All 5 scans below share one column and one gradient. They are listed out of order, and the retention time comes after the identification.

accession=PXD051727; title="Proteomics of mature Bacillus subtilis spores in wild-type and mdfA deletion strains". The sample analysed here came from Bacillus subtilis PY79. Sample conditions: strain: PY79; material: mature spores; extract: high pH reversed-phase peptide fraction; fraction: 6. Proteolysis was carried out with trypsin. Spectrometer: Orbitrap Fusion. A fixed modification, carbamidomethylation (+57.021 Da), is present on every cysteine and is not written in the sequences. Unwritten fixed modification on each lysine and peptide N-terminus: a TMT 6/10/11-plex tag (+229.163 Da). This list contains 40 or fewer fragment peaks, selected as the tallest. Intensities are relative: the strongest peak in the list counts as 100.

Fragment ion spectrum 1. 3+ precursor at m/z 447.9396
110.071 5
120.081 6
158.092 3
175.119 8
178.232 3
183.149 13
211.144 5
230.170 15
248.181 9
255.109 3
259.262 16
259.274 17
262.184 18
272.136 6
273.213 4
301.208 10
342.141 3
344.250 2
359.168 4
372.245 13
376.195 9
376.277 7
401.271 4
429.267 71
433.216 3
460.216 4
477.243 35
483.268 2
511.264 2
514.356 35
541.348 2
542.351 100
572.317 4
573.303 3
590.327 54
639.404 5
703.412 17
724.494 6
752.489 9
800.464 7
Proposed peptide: AAGLPIITSNR
ID confidence: secure
Peaks accounted for: 158.092: y(1)-NH3; 175.119: y(1); 183.149: internal-LP-CO; 211.144: internal-LP; 230.170: tag ion; 272.136: y(2)-NH3; 273.213: a(1); 301.208: b(1); 344.250: a(2); 359.168: y(3)-NH3; 372.245: b(2); 376.195: y(3); 401.271: a(3); 429.267: b(3); 460.216: y(4)-NH3; 477.243: y(4); 514.356: a(4); 542.351: b(4); 572.317: y(5)-H2O; 573.303: y(5)-NH3; 590.327: y(5); 639.404: b(5); 703.412: y(6); 724.494: a(6); 752.489: b(6); 800.464: y(7)
Eluted at 56.1 min

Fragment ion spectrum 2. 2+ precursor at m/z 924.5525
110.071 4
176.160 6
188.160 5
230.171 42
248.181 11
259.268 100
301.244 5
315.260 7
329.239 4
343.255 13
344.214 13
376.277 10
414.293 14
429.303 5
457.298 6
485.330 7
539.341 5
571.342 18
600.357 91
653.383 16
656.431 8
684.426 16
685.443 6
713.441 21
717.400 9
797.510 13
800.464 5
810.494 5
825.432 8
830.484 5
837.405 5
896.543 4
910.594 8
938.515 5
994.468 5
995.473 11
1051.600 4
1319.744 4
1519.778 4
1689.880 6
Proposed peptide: NINLIIIGN[+0.9840]NYK
ID confidence: secure
Peaks accounted for: 230.171: tag ion; 344.214: b(1); 376.277: y(1); 429.303: a(2); 457.298: b(2); 539.341: y(2); 571.342: b(3); 653.383: y(3); 656.431: a(4); 684.426: b(4); 797.510: b(5); 825.432: y(5); 910.594: b(6); 938.515: y(6); 1051.600: y(7)
Eluted at 83.8 min

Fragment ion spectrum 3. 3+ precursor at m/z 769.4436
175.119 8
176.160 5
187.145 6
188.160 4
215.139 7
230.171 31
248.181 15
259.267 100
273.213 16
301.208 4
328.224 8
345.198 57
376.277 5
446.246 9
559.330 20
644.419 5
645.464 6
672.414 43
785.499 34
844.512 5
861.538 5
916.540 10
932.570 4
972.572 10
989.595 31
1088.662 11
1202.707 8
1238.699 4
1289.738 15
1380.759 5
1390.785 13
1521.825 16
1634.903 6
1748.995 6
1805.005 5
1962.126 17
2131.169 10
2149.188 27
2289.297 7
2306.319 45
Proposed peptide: N[+0.9840]TILIMTSNVGASELKR
ID confidence: secure
Peaks accounted for: 175.119: y(1); 187.145: internal-TI-CO; 215.139: internal-TI; 230.171: tag ion; 328.224: internal-TIL; 345.198: b(1); 446.246: b(2); 559.330: b(3); 644.419: a(4); 645.464: y(3); 672.414: b(4); 785.499: b(5); 844.512: y(5)-NH3; 861.538: y(5); 916.540: b(6); 932.570: y(6); 972.572: y(7)-NH3; 989.595: y(7); 1088.662: y(8); 1202.707: y(9); 1289.738: y(10); 1390.785: y(11); 1521.825: y(12); 1634.903: y(13); 1962.126: y(16); 2306.319: precursor
Eluted at 73.5 min

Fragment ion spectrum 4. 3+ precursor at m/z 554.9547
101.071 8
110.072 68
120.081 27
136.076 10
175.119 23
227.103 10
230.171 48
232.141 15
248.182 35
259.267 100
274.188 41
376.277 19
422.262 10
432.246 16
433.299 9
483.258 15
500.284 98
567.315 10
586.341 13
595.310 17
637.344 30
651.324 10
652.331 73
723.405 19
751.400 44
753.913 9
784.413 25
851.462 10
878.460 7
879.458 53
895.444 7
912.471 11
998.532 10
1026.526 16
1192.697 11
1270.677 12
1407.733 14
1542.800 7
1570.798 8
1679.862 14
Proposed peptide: W[+15.9949]YGVQFHPEVR
ID confidence: probable
Peaks accounted for: 101.071: imm. Q; 110.072: imm. H; 120.081: imm. F; 136.076: imm. Y; 175.119: y(1); 227.103: internal-PE; 230.171: tag ion; 274.188: y(2); 432.246: b(1); 483.258: y(4)-NH3; 500.284: y(4); 567.315: a(2); 595.310: b(2); 637.344: y(5); 652.331: b(3); 723.405: a(4); 751.400: b(4); 784.413: y(6); 851.462: a(5); 879.458: b(5); 895.444: y(7)-NH3; 912.471: y(7); 998.532: a(6); 1026.526: b(6)
Eluted at 61.1 min

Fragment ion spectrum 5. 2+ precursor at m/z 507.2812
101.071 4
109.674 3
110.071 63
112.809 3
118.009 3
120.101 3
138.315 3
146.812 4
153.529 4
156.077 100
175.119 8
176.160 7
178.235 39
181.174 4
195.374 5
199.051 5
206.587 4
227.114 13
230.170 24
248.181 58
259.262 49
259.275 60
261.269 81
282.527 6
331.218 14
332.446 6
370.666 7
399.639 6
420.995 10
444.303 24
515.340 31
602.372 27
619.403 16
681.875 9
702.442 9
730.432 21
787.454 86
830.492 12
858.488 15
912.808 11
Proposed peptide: TLASQGAH
ID confidence: secure
Peaks accounted for: 101.071: imm. Q; 110.071: imm. H; 156.077: y(1); 227.114: y(2); 230.170: tag ion; 331.218: b(1); 444.303: b(2); 515.340: b(3); 602.372: b(4); 702.442: a(5); 730.432: b(5); 787.454: b(6); 830.492: a(7); 858.488: b(7)
Eluted at 15.7 min